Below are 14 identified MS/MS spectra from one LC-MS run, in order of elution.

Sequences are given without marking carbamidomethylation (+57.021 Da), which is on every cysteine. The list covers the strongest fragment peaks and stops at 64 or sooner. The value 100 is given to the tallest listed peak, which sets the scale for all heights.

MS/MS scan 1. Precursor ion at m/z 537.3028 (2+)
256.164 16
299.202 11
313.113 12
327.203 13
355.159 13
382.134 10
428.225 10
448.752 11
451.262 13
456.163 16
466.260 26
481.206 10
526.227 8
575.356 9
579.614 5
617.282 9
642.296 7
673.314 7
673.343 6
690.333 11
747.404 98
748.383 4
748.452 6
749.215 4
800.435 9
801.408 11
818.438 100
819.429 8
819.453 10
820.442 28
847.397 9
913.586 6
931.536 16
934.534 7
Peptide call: AALAGDSNVKK
Confidence in the match: 90%
Bonds covered: 4 of 10
Protein match: Uncharacterized protein (SAMN05444388_101249, A0A1M5G4F5)
Taxon: Flavobacterium johnsoniae
Peak identities:
m/z 256.164: b3
m/z 327.203: b4
m/z 466.260: y9^2
m/z 575.356: y5
m/z 673.343: y6-NH3
m/z 747.404: y7
m/z 800.435: y8-H2O
m/z 801.408: y8-NH3
m/z 818.438: y8
m/z 931.536: y9

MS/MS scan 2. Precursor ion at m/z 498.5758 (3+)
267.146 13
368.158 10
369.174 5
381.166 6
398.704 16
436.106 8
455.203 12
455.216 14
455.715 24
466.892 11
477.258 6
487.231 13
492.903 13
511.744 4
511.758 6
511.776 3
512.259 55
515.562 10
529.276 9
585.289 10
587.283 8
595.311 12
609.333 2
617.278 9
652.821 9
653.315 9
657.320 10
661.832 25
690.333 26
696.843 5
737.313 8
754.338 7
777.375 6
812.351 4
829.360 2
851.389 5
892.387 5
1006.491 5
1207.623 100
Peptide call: NGDGKIDANDRYR
Confidence in the match: 90%
Bonds covered: 5 of 12
Protein match: SusC-like TonB-dependent receptor (Fjoh_1405, A5FK31)
Taxon: Flavobacterium johnsoniae
Peak identities:
m/z 455.216: y7^2
m/z 477.258: y3-NH3
m/z 492.903: precursor-NH3^3
m/z 511.758: y8^2
m/z 595.311: y10-H2O^2
m/z 652.821: y11-H2O^2
m/z 653.315: y11-NH3^2
m/z 661.832: y11^2
m/z 690.333: y12^2
m/z 754.338: b8-NH3
m/z 777.375: y6-NH3
m/z 892.387: y7-NH3
m/z 1207.623: y10

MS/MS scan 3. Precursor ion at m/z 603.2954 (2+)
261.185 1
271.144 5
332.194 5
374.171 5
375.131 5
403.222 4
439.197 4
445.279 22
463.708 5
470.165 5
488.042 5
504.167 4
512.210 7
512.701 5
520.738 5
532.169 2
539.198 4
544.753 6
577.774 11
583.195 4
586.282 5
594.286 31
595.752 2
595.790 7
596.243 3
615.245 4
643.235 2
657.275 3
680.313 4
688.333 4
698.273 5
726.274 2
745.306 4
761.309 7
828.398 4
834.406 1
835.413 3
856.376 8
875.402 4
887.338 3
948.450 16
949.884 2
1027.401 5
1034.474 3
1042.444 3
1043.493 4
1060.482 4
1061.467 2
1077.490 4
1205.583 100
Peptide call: EKNEMELANK
Confidence in the match: 90%
Bonds covered: 4 of 9
Peak identities:
m/z 332.194: y3
m/z 445.279: y4
m/z 594.286: precursor-H2O^2
m/z 615.245: b5-NH3
m/z 688.333: y6-NH3
m/z 761.309: b6
m/z 834.406: y7
m/z 948.450: y8
m/z 1205.583: precursor

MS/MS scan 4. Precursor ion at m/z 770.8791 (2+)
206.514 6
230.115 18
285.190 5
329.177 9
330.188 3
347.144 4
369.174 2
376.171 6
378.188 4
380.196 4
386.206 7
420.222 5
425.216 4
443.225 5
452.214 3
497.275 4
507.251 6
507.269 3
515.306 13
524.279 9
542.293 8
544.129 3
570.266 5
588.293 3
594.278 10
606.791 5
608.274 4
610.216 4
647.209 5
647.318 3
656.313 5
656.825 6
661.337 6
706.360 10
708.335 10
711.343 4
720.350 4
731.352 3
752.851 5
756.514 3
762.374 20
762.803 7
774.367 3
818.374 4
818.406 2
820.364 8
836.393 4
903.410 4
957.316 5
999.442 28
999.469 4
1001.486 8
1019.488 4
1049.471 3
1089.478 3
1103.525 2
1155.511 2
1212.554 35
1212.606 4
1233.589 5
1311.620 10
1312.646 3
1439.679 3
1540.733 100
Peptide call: TQVGGVYQNSSSTGR
Confidence in the match: 90%
Bonds covered: 11 of 14
Protein match: TonB-dependent Receptor Plug Domain (SAMN05444388_10978, A0A1M5S0F2)
Taxon: Flavobacterium johnsoniae
Peak identities:
m/z 230.115: b2
m/z 329.177: b3
m/z 369.174: b4-NH3
m/z 386.206: b4
m/z 420.222: y4
m/z 425.216: b5-H2O
m/z 443.225: b5
m/z 507.251: y5
m/z 524.279: b6-H2O
m/z 542.293: b6
m/z 594.278: y6
m/z 606.791: y12^2
m/z 647.318: y13-H2O^2
m/z 656.313: y13^2
m/z 708.335: y7
m/z 711.343: y14-H2O^2
m/z 720.350: y14^2
m/z 818.374: y8-H2O
m/z 836.393: y8
m/z 999.442: y9
m/z 1103.525: b11-H2O
m/z 1212.554: y12
m/z 1311.620: y13
m/z 1439.679: y14
m/z 1540.733: precursor

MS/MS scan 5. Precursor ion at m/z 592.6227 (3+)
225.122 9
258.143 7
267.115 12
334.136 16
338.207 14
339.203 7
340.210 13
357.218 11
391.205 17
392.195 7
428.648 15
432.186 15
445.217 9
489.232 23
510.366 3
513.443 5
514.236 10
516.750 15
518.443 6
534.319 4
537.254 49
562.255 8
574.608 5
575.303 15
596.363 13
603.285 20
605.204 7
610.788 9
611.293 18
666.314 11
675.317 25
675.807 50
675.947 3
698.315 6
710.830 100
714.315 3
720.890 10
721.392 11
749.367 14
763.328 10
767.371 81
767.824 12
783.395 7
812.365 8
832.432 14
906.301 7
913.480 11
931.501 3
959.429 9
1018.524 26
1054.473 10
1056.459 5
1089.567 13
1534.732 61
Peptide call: ELLAEFPAENRDESR
Confidence in the match: 90%
Bonds covered: 5 of 14
Protein match: S-adenosylmethionine:tRNA ribosyltransferase-isomerase (queA, A5FMM5)
Taxon: Flavobacterium johnsoniae
Peak identities:
m/z 225.122: b2-H2O
m/z 338.207: b3-H2O
m/z 537.254: y9^2
m/z 610.788: y10^2
m/z 675.317: y11^2
m/z 710.830: y12^2
m/z 767.371: y13^2
m/z 959.429: y8-NH3

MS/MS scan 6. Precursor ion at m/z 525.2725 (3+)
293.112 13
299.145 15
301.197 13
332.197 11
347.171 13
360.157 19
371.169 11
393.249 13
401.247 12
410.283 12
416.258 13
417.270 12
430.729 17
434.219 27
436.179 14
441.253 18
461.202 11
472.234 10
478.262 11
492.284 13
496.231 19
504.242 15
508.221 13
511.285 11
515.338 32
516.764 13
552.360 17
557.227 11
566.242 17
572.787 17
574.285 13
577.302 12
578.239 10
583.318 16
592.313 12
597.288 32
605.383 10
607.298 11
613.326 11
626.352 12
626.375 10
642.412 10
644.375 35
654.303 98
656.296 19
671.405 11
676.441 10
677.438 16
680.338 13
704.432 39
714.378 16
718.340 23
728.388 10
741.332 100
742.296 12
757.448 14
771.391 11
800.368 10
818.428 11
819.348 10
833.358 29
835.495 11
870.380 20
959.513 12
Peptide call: LKLSVYESGYQMR
Confidence in the match: 90%
Bonds covered: 5 of 12
Protein match: DUF4270 domain-containing protein (SAMN05444388_10815, A0A1M5R535)
Taxon: Flavobacterium johnsoniae
Peak identities:
m/z 299.145: y4^2
m/z 371.169: y6^2
m/z 434.219: y3
m/z 508.221: y8-H2O^2
m/z 597.288: y4
m/z 654.303: y5
m/z 676.441: a6
m/z 704.432: b6
m/z 741.332: y6
m/z 870.380: y7
m/z 959.513: b9-H2O

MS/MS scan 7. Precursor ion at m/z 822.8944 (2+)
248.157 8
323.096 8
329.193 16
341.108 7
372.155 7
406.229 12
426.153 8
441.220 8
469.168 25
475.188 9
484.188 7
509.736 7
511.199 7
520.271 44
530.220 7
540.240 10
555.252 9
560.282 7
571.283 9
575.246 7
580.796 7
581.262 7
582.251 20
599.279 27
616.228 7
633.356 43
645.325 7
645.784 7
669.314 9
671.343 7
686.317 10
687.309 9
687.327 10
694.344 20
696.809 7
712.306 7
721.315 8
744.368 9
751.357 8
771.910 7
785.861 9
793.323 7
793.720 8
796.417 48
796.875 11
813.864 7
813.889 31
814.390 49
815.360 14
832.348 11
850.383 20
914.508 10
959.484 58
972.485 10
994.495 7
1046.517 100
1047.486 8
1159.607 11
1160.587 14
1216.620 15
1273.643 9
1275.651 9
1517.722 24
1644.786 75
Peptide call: GAENGGLSYYLNGTTK
Confidence in the match: 99%
Bonds covered: 11 of 15
Protein match: TonB-linked outer membrane protein, SusC/RagA family (SAMN05444388_11434, A0A1M5UKU0)
Taxon: Flavobacterium johnsoniae
Peak identities:
m/z 248.157: y2
m/z 372.155: b4
m/z 406.229: y4
m/z 469.168: b6-NH3
m/z 520.271: y5
m/z 571.283: a7
m/z 581.262: b7-H2O
m/z 582.251: b7-NH3
m/z 599.279: b7
m/z 633.356: y6
m/z 686.317: b8
m/z 694.344: y13^2
m/z 785.861: y15-NH3^2
m/z 796.417: y7
m/z 813.889: precursor-H2O^2
m/z 814.390: precursor-NH3^2
m/z 832.348: b9-NH3
m/z 959.484: y8
m/z 1046.517: y9
m/z 1159.607: y10
m/z 1216.620: y11
m/z 1273.643: y12
m/z 1644.786: precursor

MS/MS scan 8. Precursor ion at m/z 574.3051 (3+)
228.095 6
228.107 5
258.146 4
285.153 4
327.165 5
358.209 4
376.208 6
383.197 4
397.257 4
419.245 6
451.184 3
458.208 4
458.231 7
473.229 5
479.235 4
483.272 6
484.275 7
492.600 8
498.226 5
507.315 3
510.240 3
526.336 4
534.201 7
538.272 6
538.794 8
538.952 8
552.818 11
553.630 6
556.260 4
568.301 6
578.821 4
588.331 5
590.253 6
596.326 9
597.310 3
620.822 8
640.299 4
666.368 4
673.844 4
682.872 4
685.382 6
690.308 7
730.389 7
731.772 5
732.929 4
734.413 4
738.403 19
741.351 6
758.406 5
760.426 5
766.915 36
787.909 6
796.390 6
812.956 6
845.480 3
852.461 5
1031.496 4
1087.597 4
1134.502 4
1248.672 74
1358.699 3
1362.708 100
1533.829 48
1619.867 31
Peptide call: TSGLNGSFIEGDRLVR
Confidence in the match: 99%
Bonds covered: 8 of 15
Protein match: Iron complex outermembrane recepter protein (SAMN05444388_10520, A0A1M5NI94)
Taxon: Flavobacterium johnsoniae
Peak identities:
m/z 228.095: b3-H2O
m/z 258.146: internal SGL
m/z 358.209: y6^2
m/z 473.229: b5
m/z 492.600: y13^3
m/z 526.336: y4-NH3
m/z 552.818: y9^2
m/z 568.301: precursor-H2O^3
m/z 596.326: y10^2
m/z 738.403: y13^2
m/z 758.406: y14-NH3^2
m/z 766.915: y14^2
m/z 1087.597: y9-NH3
m/z 1248.672: y11
m/z 1362.708: y12
m/z 1619.867: y15

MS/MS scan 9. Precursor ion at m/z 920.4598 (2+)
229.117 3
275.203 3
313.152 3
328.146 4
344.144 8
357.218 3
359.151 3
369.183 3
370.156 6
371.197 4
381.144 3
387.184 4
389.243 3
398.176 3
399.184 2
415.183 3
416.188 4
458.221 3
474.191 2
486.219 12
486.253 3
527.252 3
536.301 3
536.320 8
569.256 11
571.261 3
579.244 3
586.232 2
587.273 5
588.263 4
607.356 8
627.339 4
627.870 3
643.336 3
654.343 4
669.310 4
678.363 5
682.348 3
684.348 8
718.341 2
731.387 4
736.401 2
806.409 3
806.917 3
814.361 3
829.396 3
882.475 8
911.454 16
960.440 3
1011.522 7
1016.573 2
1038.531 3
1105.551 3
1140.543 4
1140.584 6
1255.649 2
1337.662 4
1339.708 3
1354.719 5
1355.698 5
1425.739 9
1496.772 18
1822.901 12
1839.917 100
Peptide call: DLDAATLEEFQAFNKK
Confidence in the match: 99%
Bonds covered: 12 of 15
Peak identities:
m/z 229.117: b2
m/z 275.203: y2
m/z 344.144: b3
m/z 389.243: y3
m/z 415.183: b4
m/z 458.221: a5
m/z 486.219: b5
m/z 536.320: y4
m/z 569.256: b6-H2O
m/z 587.273: b6
m/z 607.356: y5
m/z 627.339: y10^2
m/z 682.348: b7-H2O
m/z 806.409: y14^2
m/z 806.917: y14^2 13C
m/z 829.396: b8
m/z 882.475: y7
m/z 911.454: precursor-H2O^2
m/z 1011.522: y8
m/z 1140.584: y9
m/z 1337.662: y11-NH3
m/z 1354.719: y11
m/z 1425.739: y12
m/z 1496.772: y13
m/z 1839.917: precursor

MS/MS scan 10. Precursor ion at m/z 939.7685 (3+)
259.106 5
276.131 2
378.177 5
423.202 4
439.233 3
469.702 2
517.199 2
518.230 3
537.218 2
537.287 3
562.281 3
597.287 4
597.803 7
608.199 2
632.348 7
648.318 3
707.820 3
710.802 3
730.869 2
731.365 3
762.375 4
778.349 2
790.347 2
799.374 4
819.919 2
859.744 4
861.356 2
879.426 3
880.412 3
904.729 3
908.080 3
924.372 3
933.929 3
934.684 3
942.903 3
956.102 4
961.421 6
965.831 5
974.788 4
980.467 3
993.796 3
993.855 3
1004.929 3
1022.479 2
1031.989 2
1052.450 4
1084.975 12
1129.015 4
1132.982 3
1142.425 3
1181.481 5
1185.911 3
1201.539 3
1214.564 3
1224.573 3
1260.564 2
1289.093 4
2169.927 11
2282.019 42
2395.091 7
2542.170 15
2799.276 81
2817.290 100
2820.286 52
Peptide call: QFFILCSGADRDILENCSEGEQTK
Confidence in the match: 99%
Bonds covered: 13 of 23
Protein match: DUF4407 domain-containing protein (Fjoh_1369, A5FK71)
Taxon: Flavobacterium johnsoniae
Peak identities:
m/z 259.106: b2-NH3
m/z 276.131: b2
m/z 423.202: b3
m/z 469.702: y8^2
m/z 562.281: y5
m/z 632.348: b5-NH3
m/z 648.318: b11^2
m/z 762.375: b13^2
m/z 778.349: y7
m/z 879.426: b7-NH3
m/z 961.421: y17^2
m/z 1004.929: y18^2
m/z 1052.450: y9
m/z 1084.975: y19^2
m/z 1132.982: y20-NH3^2
m/z 1181.481: y10
m/z 2282.019: y20
m/z 2395.091: y21
m/z 2542.170: y22
m/z 2817.290: precursor

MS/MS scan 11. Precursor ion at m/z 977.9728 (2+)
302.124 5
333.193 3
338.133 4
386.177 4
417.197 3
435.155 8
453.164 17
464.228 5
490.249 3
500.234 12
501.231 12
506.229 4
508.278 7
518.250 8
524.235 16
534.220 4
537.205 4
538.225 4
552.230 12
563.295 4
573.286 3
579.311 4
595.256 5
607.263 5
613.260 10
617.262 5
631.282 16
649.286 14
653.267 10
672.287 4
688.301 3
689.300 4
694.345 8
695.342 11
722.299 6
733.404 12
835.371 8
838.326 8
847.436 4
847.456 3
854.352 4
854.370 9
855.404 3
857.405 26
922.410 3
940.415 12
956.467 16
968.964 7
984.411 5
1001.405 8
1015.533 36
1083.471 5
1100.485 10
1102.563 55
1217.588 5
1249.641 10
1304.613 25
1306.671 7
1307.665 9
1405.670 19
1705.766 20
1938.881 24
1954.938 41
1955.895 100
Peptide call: SIDTTMGFSPANGLVMGTR
Confidence in the match: 99%
Bonds covered: 11 of 18
Protein match: Acetate kinase (ackA, A5FE24)
Taxon: Flavobacterium johnsoniae
Peak identities:
m/z 333.193: y3
m/z 417.197: b4
m/z 464.228: y4
m/z 490.249: a5
m/z 500.234: b5-H2O
m/z 508.278: y10^2
m/z 518.250: b5
m/z 563.295: y5
m/z 631.282: b6-H2O
m/z 649.286: b6
m/z 688.301: b7-H2O
m/z 733.404: y7
m/z 835.371: b8-H2O
m/z 847.436: y8
m/z 922.410: b9-H2O
m/z 940.415: b9
m/z 968.964: precursor-H2O^2
m/z 1015.533: y10
m/z 1102.563: y11
m/z 1249.641: y12
m/z 1306.671: y13
m/z 1307.665: y13 13C
m/z 1954.938: precursor
Probable second peptide in the scan: SYSDVTSNFVYDADFVK [z=2] - b3 338.133, b4 453.164, b5 552.230, y5 579.311, y6 694.345, b8 854.352, y7 857.405, y8 956.467, b10 1100.485, y10 1217.588, y11 1304.613, y12 1405.670

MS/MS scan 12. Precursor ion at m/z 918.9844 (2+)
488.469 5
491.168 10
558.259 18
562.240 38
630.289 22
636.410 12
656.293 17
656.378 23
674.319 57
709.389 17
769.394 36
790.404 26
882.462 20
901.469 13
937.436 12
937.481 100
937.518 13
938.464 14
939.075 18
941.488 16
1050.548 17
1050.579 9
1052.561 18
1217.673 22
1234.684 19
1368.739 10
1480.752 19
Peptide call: AATIDMAIIPMLAGSSFK
Confidence in the match: 90%
Bonds covered: 5 of 17
Protein match: Elongation factor G (fusA, A0A1M5L9A9)
Taxon: Flavobacterium johnsoniae
Peak identities:
m/z 674.319: b7
m/z 709.389: y7
m/z 769.394: b8-H2O
m/z 937.481: y9
m/z 1217.673: y12-NH3
m/z 1234.684: y12
m/z 1480.752: y14

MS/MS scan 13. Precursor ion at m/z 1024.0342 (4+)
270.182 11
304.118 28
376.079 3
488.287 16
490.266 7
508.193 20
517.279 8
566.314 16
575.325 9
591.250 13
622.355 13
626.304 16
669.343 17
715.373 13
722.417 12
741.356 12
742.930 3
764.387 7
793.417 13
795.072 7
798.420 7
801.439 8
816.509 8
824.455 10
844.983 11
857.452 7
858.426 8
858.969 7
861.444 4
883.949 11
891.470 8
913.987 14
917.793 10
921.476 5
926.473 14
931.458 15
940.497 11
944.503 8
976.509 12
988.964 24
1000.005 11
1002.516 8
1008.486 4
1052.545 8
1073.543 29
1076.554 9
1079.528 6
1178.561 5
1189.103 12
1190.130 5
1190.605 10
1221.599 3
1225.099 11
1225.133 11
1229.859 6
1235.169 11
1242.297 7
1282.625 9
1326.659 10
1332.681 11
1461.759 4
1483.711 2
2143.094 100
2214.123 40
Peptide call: VGVLVPIHGDLEITSDAYAPIAFSPTGTPTAFGNVHSVDK
Confidence in the match: 90%
Bonds covered: 12 of 39
Protein match: Outer membrane protein beta-barrel domain-containing protein (Fjoh_1311, A5FKD0)
Taxon: Flavobacterium johnsoniae
Peak identities:
m/z 270.182: internal GVL
m/z 715.373: y14^2
m/z 722.417: b14^2
m/z 798.420: y7
m/z 858.969: b17^2
m/z 917.793: y27^3
m/z 931.458: y18^2
m/z 940.497: b18^2
m/z 1002.516: y9
m/z 1073.543: y10
m/z 1189.103: y23^2
m/z 1190.130: b23^2
m/z 1242.297: y36^3
m/z 1332.681: b26^2
m/z 2143.094: y21
m/z 2214.123: y22

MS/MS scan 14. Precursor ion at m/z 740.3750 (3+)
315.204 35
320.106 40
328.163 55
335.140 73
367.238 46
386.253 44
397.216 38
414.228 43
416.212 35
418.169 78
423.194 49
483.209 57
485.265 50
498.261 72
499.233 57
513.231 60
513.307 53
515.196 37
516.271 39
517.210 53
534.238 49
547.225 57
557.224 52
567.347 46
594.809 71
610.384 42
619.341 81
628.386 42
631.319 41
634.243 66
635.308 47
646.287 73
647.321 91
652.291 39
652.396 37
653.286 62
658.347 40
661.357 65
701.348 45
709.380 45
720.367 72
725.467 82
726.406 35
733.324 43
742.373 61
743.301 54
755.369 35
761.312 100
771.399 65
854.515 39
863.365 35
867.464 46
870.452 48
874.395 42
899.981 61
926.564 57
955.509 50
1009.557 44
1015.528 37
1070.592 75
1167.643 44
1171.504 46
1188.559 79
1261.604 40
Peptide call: GCTVDDIINTVVITAIQAQGM
Confidence in the match: 90%
Bonds covered: 7 of 20
Protein match: Phosphate acetyltransferase (SAMN05444388_10446, A0A1M5M4L0)
Taxon: Flavobacterium johnsoniae
Peak identities:
m/z 335.140: y3
m/z 418.169: b4
m/z 515.196: b5-H2O
m/z 517.210: y5-NH3
m/z 534.238: y5
m/z 647.321: y6
m/z 733.324: a7
m/z 743.301: b7-H2O
m/z 761.312: b7
m/z 874.395: b8
m/z 1188.559: b11

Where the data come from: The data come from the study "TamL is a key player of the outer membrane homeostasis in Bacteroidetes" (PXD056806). Taxonomy: Flavobacterium johnsoniae. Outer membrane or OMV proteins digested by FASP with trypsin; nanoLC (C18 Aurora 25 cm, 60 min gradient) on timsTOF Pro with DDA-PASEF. Recorded for this sample: medium: CYE medium. enzyme=trypsin. Analysis was carried out on timsTOF Pro.